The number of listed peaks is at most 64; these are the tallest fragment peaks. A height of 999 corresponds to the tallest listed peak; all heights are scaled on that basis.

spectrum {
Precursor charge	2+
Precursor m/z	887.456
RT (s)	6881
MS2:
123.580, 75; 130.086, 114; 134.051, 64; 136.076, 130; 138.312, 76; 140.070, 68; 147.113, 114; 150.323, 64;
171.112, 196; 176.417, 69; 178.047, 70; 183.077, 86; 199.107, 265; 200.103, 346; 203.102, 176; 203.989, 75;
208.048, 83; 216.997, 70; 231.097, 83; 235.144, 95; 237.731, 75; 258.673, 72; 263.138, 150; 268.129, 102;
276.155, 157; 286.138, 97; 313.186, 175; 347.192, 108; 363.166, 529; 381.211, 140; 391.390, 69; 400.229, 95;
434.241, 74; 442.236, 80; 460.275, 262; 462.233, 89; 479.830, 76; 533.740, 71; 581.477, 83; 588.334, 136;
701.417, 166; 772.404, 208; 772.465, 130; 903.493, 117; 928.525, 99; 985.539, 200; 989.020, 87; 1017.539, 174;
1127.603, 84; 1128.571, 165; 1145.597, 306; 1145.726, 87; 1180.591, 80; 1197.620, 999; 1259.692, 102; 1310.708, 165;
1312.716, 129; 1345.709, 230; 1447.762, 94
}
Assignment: TEPTSLQNMALQLAEK
Probability correct: 0.99
PTMs: none
Formula: C75H128N20O27S
Matched intensity: 34%
Backbone bonds with an ion: 11 of 15
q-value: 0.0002
Source protein: Eukaryotic translation initiation factor 3 subunit C (EIF3C, A0A671YKL5)
Residues: 845-860
Observed mass: 1772.897 Da
Residues the ladder does not order: T1-E2, P3-T4, S5-L6, M9-A10
Matched peaks:
y10: 1145.597
y4: 460.275
y12: 1345.709
y14²⁺: 772.404
a2: 203.102
int ALQ: 313.186
y9: 1017.539
y6: 701.417
y10-NH3: 1128.571
y2: 276.155
y5: 588.334
y8: 903.493
y1-NH3: 130.086
y1: 147.113
y3: 347.192
int PTS-H2O: 268.129
int PTS: 286.138
b2: 231.097
Further peaks fit a co-eluting peptide: AQYVLPDGSTLNIGPAR, 2+, precursor 886.47. Ions: b2 200.103, b3 363.166, y4 400.229, b4 462.233, y9 928.525, y10 985.539, y12 1197.620, y13 1310.708

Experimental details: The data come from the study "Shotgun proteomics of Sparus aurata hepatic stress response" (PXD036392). The sample derives from Sparus aurata. Proteins were proteolysed with trypsin. Spectra were acquired on Q Exactive.